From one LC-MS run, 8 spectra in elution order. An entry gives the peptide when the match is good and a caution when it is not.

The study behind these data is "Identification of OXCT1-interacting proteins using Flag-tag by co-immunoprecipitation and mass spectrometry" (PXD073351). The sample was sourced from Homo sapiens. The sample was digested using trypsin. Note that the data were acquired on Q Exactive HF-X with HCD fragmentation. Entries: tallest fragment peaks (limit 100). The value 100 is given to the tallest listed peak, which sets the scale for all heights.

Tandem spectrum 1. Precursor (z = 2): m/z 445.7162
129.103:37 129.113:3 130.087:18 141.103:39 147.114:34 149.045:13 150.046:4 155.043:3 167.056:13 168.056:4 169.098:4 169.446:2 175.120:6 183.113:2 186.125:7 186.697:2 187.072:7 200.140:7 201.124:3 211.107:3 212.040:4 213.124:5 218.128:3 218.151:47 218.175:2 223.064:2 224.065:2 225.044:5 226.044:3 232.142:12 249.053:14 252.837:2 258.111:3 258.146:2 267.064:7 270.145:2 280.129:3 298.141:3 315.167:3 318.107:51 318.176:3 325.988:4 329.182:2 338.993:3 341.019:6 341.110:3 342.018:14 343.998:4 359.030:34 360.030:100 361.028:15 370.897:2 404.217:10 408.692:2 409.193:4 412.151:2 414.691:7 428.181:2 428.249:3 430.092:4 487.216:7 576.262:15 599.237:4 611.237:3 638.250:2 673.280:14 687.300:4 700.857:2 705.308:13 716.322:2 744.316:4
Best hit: K[Carbamidomethyl]EGDGEAK, 35%; else [Carbamidomethyl]-KEGDGEAK, 15%
The peaks do not settle the modification site.
Marked peaks under the best match: 129.103 y1-H2O, 130.087 y1-NH3, 147.114 y1, 200.140 y2-H2O, 201.124 y2-NH3, 218.151 y2, 258.111 GEA internal, 298.141 b2-NH3, 315.167 b2, 329.182 y3-H2O, 404.217 y4, 487.216 b4, 576.262 y6, 673.280 b6, 687.300 y7-H2O, 705.308 y7, 716.322 a7, 744.316 b7

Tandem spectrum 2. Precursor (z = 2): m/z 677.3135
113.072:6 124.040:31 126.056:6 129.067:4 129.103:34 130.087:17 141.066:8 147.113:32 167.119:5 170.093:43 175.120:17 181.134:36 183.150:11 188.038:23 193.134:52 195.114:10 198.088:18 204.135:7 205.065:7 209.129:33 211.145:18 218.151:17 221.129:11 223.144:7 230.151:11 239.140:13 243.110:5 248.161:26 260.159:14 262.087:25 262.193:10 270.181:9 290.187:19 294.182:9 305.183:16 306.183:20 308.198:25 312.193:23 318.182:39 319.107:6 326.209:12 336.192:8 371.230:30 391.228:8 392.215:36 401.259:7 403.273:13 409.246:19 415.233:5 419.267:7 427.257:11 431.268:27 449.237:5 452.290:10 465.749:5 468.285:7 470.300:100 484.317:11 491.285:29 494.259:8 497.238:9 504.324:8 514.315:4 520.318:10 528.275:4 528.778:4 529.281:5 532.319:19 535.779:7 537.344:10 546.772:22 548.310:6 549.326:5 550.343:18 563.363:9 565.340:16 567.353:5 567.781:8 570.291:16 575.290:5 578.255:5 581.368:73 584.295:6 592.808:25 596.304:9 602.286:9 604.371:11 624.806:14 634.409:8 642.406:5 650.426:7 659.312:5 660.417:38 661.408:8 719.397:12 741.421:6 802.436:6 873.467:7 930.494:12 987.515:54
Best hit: no peptide assigned

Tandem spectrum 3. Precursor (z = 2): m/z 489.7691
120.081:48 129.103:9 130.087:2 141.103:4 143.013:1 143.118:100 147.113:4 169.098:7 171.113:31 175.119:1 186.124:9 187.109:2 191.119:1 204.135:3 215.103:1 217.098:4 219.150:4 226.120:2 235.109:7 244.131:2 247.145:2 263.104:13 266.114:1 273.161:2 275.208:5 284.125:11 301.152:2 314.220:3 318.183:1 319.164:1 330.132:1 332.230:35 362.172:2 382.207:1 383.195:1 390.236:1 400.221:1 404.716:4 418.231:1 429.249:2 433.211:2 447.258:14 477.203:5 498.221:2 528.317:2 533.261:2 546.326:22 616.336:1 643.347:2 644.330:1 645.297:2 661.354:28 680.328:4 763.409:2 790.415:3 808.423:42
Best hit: AVFDVDK[Carbamidomethyl]K, 70%
Marked peaks: 120.081 imm(F), 129.103 y1-H2O, 130.087 y1-NH3, 143.118 a2, 147.113 y1, 171.113 b2, 187.109 DV-CO internal, 215.103 DV internal, 219.150 VF-CO internal, 235.109 FD-CO internal, 247.145 VF internal, 263.104 FD internal, 301.152 DK[Carbamidomethyl] internal, 314.220 y2-H2O, 318.183 b3, 330.132 DVD internal, 332.230 y2, 362.172 VFD internal, 400.221 VDK[Carbamidomethyl] internal, 404.716 y6 2+, 429.249 y3-H2O, 433.211 b4, 447.258 y3, 477.203 FDVD internal, 528.317 y4-H2O, 546.326 y4, 643.347 y5-H2O, 644.330 y5-NH3, 661.354 y5, 790.415 y6-H2O, 808.423 y6

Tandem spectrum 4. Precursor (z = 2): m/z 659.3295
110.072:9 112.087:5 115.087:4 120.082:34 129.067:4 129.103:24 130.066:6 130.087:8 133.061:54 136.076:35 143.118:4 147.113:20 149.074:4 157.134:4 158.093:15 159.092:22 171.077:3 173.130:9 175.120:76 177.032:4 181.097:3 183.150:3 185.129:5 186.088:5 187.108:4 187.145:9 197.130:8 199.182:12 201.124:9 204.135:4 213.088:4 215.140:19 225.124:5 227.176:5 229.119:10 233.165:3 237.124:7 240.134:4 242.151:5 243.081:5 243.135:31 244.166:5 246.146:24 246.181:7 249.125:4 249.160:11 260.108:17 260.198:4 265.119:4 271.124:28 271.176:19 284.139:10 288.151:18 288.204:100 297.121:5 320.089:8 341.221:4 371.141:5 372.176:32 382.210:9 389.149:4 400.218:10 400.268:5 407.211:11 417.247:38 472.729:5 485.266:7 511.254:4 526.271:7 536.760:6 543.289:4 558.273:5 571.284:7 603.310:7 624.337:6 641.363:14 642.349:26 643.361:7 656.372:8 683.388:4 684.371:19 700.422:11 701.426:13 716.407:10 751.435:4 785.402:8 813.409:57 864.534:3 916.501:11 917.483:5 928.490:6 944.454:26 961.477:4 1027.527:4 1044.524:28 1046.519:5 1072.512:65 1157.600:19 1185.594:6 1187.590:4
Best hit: MRPWLEMQIN, 99%
Residues the ladder does not order: M1-R2, P3-W4
Marked peaks: 112.087 imm(R-NH3), 133.061 y1, 159.092 imm(W), 229.119 y2-NH3, 246.146 y2, 271.124 b2-NH3, 288.151 b2, 371.141 EMQ-H2O internal, 389.149 EMQ internal, 407.211 b6 2+, 472.729 b7 2+, 526.271 PWLE internal, 536.760 b8 2+, 543.289 a4, 571.284 b4, 656.372 a5, 684.371 b5, 813.409 b6, 944.454 b7, 1072.512 b8, 1157.600 a9, 1185.594 b9

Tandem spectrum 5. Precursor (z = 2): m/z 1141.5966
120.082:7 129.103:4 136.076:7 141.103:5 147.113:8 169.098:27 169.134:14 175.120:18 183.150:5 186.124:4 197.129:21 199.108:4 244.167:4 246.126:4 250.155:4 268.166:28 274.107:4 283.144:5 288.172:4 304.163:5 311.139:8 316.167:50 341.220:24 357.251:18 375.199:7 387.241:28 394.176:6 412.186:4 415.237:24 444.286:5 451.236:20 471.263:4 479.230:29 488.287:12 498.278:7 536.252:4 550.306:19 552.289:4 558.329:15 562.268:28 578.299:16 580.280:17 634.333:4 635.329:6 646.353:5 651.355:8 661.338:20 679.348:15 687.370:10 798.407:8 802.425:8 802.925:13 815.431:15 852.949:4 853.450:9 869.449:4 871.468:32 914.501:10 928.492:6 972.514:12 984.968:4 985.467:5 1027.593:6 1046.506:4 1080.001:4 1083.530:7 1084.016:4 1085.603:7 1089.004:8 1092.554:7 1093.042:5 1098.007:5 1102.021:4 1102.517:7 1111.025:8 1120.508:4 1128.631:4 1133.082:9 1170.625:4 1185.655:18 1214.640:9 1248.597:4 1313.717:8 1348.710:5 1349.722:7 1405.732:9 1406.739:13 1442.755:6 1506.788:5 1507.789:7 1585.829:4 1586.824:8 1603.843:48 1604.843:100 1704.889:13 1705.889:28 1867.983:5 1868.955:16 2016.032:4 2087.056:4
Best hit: VPAFYTPTGYGTLVQEGGSPIK, 99%
Residues the ladder does not order: V1-P2, P20-I21
Marked peaks: 120.082 imm(F), 129.103 y1-H2O, 136.076 imm(Y), 147.113 y1, 169.134 a2, 197.129 b2, 250.155 b3-H2O, 268.166 b3, 316.167 PAF internal, 341.220 LVQ internal, 357.251 y3, 387.241 a4, 394.176 FYT-H2O internal, 412.186 FYT internal, 415.237 b4, 444.286 y4, 479.230 PAFY internal, 550.306 a5, 558.329 y6, 578.299 b5, 580.280 PAFYT internal, 651.355 a6, 661.338 b6-H2O, 679.348 b6, 687.370 y7, 798.407 y8-NH3, 802.425 y16 2+, 802.925 y16 2+ 13C, 815.431 y8, 852.949 y17 2+, 914.501 y9, 1027.593 y10, 1128.631 y11, 1133.082 p-NH3 2+, 1185.655 y12, 1348.710 y13, 1349.722 y13 13C, 1405.732 y14, 1406.739 y14 13C, 1506.788 y15, 1507.789 y15 13C, 1585.829 y16-H2O, 1586.824 y16-NH3, 1603.843 y16, 1704.889 y17

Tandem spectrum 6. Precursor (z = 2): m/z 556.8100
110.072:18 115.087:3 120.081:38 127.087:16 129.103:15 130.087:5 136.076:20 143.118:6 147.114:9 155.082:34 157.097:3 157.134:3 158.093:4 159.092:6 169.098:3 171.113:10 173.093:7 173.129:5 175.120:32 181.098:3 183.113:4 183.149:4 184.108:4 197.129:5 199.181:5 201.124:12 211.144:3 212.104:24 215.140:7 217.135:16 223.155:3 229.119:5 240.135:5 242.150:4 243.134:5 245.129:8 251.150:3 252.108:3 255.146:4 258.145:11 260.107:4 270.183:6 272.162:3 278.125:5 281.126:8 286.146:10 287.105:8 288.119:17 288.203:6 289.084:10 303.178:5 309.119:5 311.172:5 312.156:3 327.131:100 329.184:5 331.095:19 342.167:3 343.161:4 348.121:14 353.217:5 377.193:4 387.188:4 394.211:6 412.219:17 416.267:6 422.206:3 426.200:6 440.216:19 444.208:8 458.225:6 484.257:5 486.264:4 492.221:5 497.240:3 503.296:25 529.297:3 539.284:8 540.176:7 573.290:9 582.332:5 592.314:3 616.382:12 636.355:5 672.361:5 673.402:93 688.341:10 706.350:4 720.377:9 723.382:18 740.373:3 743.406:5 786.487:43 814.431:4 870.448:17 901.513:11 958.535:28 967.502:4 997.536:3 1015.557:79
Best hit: PGGDIGLSLQR, 99%
Residues the ladder does not order: none
Marked peaks: 127.087 a2, 143.118 IG-CO internal, 155.082 b2, 158.093 y1-NH3, 171.113 IG internal, 173.129 LS-CO internal, 175.120 y1, 183.113 LS-H2O internal, 184.108 a3, 201.124 LS internal, 212.104 b3, 229.119 DI internal, 240.135 GLS-H2O internal, 242.150 LQ internal, 258.145 GLS internal, 303.178 y2, 309.119 b4-H2O, 311.172 SLQ-H2O internal, 327.131 b4, 329.184 SLQ internal, 343.161 GGDI internal, 412.219 a5, 416.267 y3, 422.206 b5-H2O, 440.216 b5, 497.240 b6, 503.296 y4, 592.314 b7-H2O, 616.382 y5, 673.402 y6, 786.487 y7, 901.513 y8, 958.535 y9, 1015.557 y10

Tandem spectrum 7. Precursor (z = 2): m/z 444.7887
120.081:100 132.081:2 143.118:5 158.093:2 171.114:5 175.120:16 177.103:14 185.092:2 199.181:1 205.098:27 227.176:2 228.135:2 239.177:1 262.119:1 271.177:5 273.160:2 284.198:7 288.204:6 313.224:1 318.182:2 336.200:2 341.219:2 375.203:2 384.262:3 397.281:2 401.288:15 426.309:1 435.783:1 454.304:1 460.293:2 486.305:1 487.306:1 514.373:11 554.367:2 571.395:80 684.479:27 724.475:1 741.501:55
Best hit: FGLGLLLR, 99%
Residues the ladder does not order: none
Marked peaks: 120.081 imm(F), 143.118 GL-CO internal, 158.093 y1-NH3, 171.114 GL internal, 175.120 y1, 177.103 a2, 199.181 LL-CO internal, 205.098 b2, 227.176 LL internal, 228.135 GLG internal, 271.177 y2-NH3, 284.198 LGL internal, 288.204 y2, 318.182 b3, 341.219 GLGL internal, 375.203 b4, 384.262 y3-NH3, 397.281 LGLL internal, 401.288 y3, 435.783 p-H2O 2+, 514.373 y4, 554.367 y5-NH3, 571.395 y5, 684.479 y6, 724.475 y7-NH3, 741.501 y7

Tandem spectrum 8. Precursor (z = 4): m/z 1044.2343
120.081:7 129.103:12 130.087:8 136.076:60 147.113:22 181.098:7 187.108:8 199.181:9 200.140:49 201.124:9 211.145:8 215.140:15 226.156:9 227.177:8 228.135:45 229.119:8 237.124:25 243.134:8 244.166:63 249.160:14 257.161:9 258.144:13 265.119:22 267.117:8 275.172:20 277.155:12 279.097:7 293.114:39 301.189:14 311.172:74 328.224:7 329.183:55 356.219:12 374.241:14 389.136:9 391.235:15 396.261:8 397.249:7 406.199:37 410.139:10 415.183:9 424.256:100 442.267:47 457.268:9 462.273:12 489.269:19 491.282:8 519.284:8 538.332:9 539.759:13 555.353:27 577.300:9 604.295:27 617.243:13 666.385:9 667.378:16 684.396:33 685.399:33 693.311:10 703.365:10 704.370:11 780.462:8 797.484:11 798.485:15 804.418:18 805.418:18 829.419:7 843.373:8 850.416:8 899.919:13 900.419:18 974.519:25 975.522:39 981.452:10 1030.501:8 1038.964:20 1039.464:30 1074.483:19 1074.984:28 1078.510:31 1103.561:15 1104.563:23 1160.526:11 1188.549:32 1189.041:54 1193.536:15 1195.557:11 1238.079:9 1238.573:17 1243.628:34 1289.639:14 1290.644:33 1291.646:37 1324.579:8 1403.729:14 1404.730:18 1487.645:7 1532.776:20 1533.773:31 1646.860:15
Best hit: TYLNGDHVTH[Carbamidomethyl]PDFMLYDALDVVLYMDPMC[Carbamidomethyl]LDAFPK, 55%; else TYLNGDH[Carbamidomethyl]VTHPDFMLYDALDVVLYMDPMC[Carbamidomethyl]LDAFPK, 10%
The peaks do not settle the modification site.
Marked peaks under the best match: 120.081 imm(F), 129.103 y1-H2O, 130.087 y1-NH3, 136.076 imm(Y), 147.113 y1, 226.156 y2-H2O, 237.124 a2, 244.166 y2, 265.119 b2, 391.235 y3, 410.139 YMD internal, 415.183 DALD internal, 462.273 y4, 539.759 y9 2+, 577.300 y5, 617.243 PMC[Carbamidomethyl]LD internal, 843.373 b14 2+, 850.416 y7, 899.919 b15 2+, 900.419 b8, 981.452 y8, 1038.964 b17 2+, 1039.464 b17 2+ 13C, 1074.483 b18 2+, 1074.984 b18 2+ 13C, 1078.510 y9, 1193.536 y10, 1195.557 b10, 1238.079 b21 2+, 1238.573 b21 2+ 13C, 1324.579 y11, 1487.645 y12